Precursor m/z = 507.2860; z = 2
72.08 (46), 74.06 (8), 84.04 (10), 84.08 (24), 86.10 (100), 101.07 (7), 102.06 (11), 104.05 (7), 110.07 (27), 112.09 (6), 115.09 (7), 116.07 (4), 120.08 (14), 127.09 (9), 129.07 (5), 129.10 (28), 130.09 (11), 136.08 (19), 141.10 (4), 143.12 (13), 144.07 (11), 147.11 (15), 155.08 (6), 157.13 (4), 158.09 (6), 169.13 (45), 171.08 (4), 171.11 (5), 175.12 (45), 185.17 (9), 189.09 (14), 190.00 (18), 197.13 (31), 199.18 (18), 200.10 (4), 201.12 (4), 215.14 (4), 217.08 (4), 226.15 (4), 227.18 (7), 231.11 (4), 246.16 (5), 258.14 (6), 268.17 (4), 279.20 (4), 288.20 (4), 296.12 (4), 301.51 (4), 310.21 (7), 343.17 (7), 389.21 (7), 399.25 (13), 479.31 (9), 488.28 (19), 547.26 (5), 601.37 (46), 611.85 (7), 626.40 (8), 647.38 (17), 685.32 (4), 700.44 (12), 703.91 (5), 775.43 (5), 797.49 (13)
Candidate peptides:
1. DTPVLVVDR: 99%
Molecular formula: C44H76N12O15; Calculated monoisotopic mass: 1012.5553 Da; Bonds covered: 5 of 8; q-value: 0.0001; Species: Streptomyces peucetius; Measured neutral mass: 1012.557 Da; Residues whose order the peaks leave open: D1-T2, V6-D8
Assignments: imm. L/I 86.10; imm. V 72.08; y5 601.37; y1 175.12; y4 488.28; a2 189.09; y7++ 399.25; y7 797.49; y6 700.44; imm. T 74.06; internal PVL 310.21; imm. R-NH3 112.09; y1-NH3 158.09; b2 217.08; b3-H2O 296.12

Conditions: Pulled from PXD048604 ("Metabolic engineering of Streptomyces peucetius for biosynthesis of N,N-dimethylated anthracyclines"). The sample derives from Streptomyces peucetius subsp. caesius. The proteins had been digested by trypsin. Instrument = Q Exactive HF; fragmentation = HCD.